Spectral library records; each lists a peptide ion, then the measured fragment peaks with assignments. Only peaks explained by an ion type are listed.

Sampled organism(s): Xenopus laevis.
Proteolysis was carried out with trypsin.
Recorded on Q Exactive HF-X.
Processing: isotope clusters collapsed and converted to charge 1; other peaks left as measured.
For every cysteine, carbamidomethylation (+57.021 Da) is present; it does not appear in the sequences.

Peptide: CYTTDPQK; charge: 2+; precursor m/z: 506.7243
101.07 / 3 <immonium Q> | 129.10 / 17 <y1-18> | 130.09 / 9 <y1-17> | 133.04 / 27 <a1> | 136.08 / 14 <immonium Y> | 147.11 / 14 <y1> | 198.12 / 4 <internal PQ-28> | 226.12 / 31 <internal PQ> | 244.13 / 3 <y4^2> | 258.14 / 7 <y2-17> |
265.12 / 2 <internal YT> | 275.17 / 7 <y2> | 296.11 / 100 <a2> | 318.13 / 2 <internal TTD> | 324.10 / 15 <b2> | 341.15 / 2 <internal DPQ> | 354.21 / 5 <y3-18> | 355.20 / 4 <y3-17> | 372.22 / 98 <y3> | 407.14 / 2 <b3-18> |
425.15 / 7 <b3> | 469.24 / 1 <y4-18> | 487.25 / 9 <y4> | 498.21 / 2 <prec-17^2> | 588.30 / 12 <y5> | 623.21 / 9 <b5-18> | 641.22 / 3 <b5> | 671.34 / 2 <y6-18> | 672.32 / 1 <y6-17> | 689.35 / 51 <y6> |
852.41 / 10 <y7>
Certainty: 99%

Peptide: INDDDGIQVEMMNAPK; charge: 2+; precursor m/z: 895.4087
102.06 / 7 <immonium E> | 129.10 / 100 <y1-18> | 147.11 / 15 <y1> | 200.14 / 33 <a2> | 211.11 / 9 <b2-17> | 228.13 / 56 <b2> | 244.17 / 24 <y2> | 315.20 / 8 <y3> | 343.16 / 11 <b3> | 403.11 / 8 <internal DDDG> |
429.25 / 17 <y4> | 691.32 / 8 <y6> | 820.37 / 21 <y7> | 919.44 / 29 <y8> | 1030.47 / 14 <y9-17> | 1047.49 / 38 <y9> | 1217.60 / 9 <y11>
Certainty: 99%